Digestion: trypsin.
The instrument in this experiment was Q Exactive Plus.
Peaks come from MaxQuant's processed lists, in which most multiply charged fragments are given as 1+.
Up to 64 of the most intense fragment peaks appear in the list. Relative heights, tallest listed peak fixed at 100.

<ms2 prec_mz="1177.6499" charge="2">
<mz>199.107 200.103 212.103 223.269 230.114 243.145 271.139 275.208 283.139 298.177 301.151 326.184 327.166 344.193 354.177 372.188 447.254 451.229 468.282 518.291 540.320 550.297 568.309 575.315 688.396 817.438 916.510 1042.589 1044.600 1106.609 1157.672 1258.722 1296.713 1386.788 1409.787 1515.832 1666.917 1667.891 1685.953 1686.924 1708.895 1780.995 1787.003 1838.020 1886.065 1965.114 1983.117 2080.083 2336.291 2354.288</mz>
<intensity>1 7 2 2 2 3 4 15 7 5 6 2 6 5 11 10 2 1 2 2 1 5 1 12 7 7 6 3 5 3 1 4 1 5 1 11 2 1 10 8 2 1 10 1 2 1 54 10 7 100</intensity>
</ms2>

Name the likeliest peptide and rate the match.
AAGATPVTGLEQTLKVEIGAGDKK [0.99]

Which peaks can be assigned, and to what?
| m/z | ion |
|---|---|
| 275.208 | y2 +KK |
| 447.254 | y4 +GD |
| 518.291 | y5 +A |
| 575.315 | y6 +G |
| 688.396 | y7 +I |
| 817.438 | y8 +E |
| 916.510 | y9 +V |
| 1044.600 | y10 +K |
| 1157.672 | y11 +L |
| 1258.722 | y12 +T |
| 1386.788 | y13 +Q |
| 1515.832 | y14 +E |
| 1685.953 | y16 +GL |
| 1787.003 | y17 +T |
| 1886.065 | y18 +V |
| 1983.117 | y19 +P |
| 1042.589 | y20(2+) +T |
| 1106.609 | y22(2+) +GA |
| 200.103 | b3 +AAG |
| 271.139 | b4 +A |
| 372.188 | b5 +T |
| 568.309 | b7 +PV |
| 1666.917 | b17 |
| 2080.083 | b22 |
| 1965.114 | y19-H2O |
| 354.177 | b5-H2O |
| 451.229 | b6-H2O |
| 550.297 | b7-H2O |
| 243.145 | a4 |
| 344.193 | a5 |
| 2354.288 | precursor |
| 199.107 | int TP |
| 212.103 | int QT-H2O |
| 230.114 | int QT |
| 298.177 | int TPV |
| 301.151 | int GDK |
| 327.166 | int GATP |
| 468.282 | int PVTGL |

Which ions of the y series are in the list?
y2, y4, y5, y6, y7, y8, y9, y10, y11, y12, y13, y14, y16, y17, y18, y19, y20 and y22.

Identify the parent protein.
Uncharacterized protein (NVIE_1457, A0A060HQ44), residues 75 to 98.

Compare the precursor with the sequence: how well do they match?
From the calculated m/z, 1177.6499, an error of 0.0 ppm follows.